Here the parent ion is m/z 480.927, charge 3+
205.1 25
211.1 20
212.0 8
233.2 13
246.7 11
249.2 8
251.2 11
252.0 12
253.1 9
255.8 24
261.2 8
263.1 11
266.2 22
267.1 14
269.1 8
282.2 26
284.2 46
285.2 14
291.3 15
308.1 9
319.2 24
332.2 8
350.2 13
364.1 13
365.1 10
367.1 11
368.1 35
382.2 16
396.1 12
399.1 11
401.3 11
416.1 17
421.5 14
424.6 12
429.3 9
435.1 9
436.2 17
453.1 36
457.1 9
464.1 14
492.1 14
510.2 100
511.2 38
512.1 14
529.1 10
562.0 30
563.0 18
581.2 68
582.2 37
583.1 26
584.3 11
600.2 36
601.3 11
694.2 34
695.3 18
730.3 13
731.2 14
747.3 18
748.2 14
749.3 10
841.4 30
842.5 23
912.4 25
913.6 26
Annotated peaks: y4 at 510.2, y5 at 581.2, y2 at 284.2, y4 isotope at 511.2, b6 at 600.2, y6 at 694.2, y10++ at 562.0, y7 at 841.4, y8 at 912.4, b2 at 205.1, b3 at 319.2, b7 at 747.3, y6 isotope at 695.3, b4 at 416.1, y3-NH3 at 396.1, b4-NH3 at 399.1, b6 isotope at 601.3, b5 at 529.1
Putative peptide: FGNPLAFLAPEHK
Confidence: confident, 99%
Formula: C69H101N17O17; Bond coverage: 9 of 12; Organism: Bacillus subtilis; Measured neutral mass: 1439.759 Da; Order taken from the database: F1-G2, P10-E11, H12-K13

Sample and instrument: Organism: Bacillus subtilis subsp. subtilis NCIB 3610 = ATCC 6051 = DSM 10. The sample: strain: NCIB 3610; material: pellicle biofilm cells; time: 28 h. The protein sample was treated with trypsin for digestion. Fragmentation used: HCD. The fragment scans are low resolution (about ±0.5 m/z).